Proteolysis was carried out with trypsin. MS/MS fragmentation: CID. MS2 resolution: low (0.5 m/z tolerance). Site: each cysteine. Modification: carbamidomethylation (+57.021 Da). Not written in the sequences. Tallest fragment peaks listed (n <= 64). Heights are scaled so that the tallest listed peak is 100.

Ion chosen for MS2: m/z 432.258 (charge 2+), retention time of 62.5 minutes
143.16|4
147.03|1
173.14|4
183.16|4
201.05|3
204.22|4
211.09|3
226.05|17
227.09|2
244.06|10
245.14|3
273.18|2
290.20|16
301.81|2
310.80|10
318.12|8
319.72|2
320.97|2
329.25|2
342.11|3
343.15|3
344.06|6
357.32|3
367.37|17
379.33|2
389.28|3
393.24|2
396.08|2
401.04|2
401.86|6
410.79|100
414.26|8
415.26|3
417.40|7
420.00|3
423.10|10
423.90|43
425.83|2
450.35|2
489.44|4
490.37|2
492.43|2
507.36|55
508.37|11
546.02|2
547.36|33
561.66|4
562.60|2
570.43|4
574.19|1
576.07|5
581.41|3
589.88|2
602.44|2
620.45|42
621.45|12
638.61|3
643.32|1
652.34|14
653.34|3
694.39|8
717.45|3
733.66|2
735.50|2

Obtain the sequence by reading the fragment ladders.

A neutral mass of 862.501 Da follows from the precursor at m/z 432.258 with charge 2+.

The y series goes from the C-terminus, and its starting value is water plus a proton (19.018):
y? 450.35: +431.33 = a gap that this step does not resolve
y? 507.36: +57.01 = G
y? 620.45: +113.09 = L/I
The whole peptide (MH+) lies 243.06 above the last y ion, matching possibly D + K/Q, or E + N, or G + W, or R + S (order not shown)

Reading from the N-terminal end, the b series starts at a proton (1.007):
b2 244.06: +243.05 = possibly D + K/Q, or E + N, or G + W, or R + S (order not shown)
b3 357.32: +113.26 = L/I
b4 414.26: +56.94 = G
b5 570.43: +156.17 = R
b6 717.45: +147.02 = F
Taking water and the last b ion from MH+ leaves 128.05 = K/Q

That gives <243.05>LGRF(K/Q); these steps do not settle the rest. L stands for leucine or isoleucine, which have the same mass.

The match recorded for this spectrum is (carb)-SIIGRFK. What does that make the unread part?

243.05 = (carb)-SI (calculated 243.122)
The whole peptide comes to 862.502 Da, against 862.501 measured.

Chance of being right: 0.85
Marked peaks: 226.05 = b2-H2O, 244.06 = b2, 310.80 = y5(2+), 329.25 = a3, 357.32 = b3, 367.37 = y6(2+), 414.26 = b4, 415.26 = b4+i, 423.10 = precursor-H2O(2+), 450.35 = y3, 507.36 = y4, 508.37 = y4+i, 570.43 = b5, 620.45 = y5, 621.45 = y5+i, 717.45 = b6